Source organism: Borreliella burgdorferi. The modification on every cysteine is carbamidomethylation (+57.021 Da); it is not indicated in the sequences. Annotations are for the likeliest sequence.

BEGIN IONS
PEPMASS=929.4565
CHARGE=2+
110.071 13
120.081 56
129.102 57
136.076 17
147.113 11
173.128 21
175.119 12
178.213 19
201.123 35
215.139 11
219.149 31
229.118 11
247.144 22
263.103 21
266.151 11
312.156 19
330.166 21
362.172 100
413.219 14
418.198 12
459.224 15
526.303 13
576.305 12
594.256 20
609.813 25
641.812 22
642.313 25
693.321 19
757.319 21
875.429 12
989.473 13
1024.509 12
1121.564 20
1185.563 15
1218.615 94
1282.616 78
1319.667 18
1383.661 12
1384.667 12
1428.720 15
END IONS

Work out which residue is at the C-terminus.
Lysine, symbol K.

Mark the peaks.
{"y1+ +K": 147.113, "y5+": 594.256, "y6+ +Y": 757.319, "y10+": 1185.563, "y11+ +P": 1282.616, "y11++": 641.812, "y12+ +T": 1383.661, "b2+ +VF": 247.144, "b3+ +D": 362.172, "b5+ +IT": 576.305, "y1-H2O+": 129.102, "y6-CH4SO+": 693.321, "y9-CH4SO+": 1024.509, "y10-CH4SO+": 1121.564, "y11-CH4SO+": 1218.615, "y11-CH4SO++": 609.813, "y12-CH4SO+": 1319.667, "a2+": 219.149, "int(DI-CO)": 201.123, "int(IT)": 215.139, "int(DI)": 229.118, "int(FD)": 263.103, "int(PPA)": 266.151, "int(DIT-H2O)": 312.156, "int(DIT)": 330.166, "int(PPAF)": 413.219, "int(PPAFI)": 526.303, "immonium F": 120.081, "immonium Y": 136.076, "y11++ M+1": 642.313, "y12+ M+1": 1384.667}

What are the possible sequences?
VFDITPPAFIYGENM[Oxidation]K [99%]

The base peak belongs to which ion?
The identity of the m/z 362.172 peak is b3+: the first 3 residues (VFD), charge 1+.

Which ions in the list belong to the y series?
y1, y5, y6, y10, y11 and y12.